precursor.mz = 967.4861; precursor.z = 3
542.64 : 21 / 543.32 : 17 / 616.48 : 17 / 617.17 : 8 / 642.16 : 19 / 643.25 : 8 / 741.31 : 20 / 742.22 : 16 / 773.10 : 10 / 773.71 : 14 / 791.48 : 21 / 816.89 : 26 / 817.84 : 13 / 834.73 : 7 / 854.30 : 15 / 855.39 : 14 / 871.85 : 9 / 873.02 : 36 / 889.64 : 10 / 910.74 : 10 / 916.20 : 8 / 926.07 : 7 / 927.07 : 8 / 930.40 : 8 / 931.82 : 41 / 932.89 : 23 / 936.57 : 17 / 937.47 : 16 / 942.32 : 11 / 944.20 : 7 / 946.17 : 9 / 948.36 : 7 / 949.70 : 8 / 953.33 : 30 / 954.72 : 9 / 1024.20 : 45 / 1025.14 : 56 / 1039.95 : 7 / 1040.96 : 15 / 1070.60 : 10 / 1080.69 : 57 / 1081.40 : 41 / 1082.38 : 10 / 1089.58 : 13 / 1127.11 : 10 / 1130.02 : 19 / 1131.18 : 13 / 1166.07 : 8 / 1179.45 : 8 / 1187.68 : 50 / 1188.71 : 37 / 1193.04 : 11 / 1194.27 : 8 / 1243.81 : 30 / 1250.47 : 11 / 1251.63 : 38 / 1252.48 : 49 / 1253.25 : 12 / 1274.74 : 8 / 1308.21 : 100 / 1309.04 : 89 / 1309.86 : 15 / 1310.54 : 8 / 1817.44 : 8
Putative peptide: [+57.0215]-DILQDVLDADLSNEAFPFSTHQLVR 50%; else D[+57.0215]ILQDVLDADLSNEAFPFSTHQLVR 15%
Neutral mass: 2899.436 Da
Annotation (first sequence):
y(10)²⁺ 616.48
b(5) 642.16
b(5)+i 643.25
b(6) 741.31
y(13)²⁺ 773.71
y(14)²⁺ 816.89
y(22)³⁺ 834.73
b(7) 854.30
b(17)-H2O²⁺ 948.36
y(18)²⁺ 1024.20
y(19)²⁺ 1080.69
y(20)²⁺ 1130.02
y(21)²⁺ 1187.68
y(22)²⁺ 1251.63
y(23)²⁺ 1308.21

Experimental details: The sample: material: liver. Digestion of the proteins employed trypsin. The method of fragmentation was CID. Fragment tolerance: 0.5 m/z.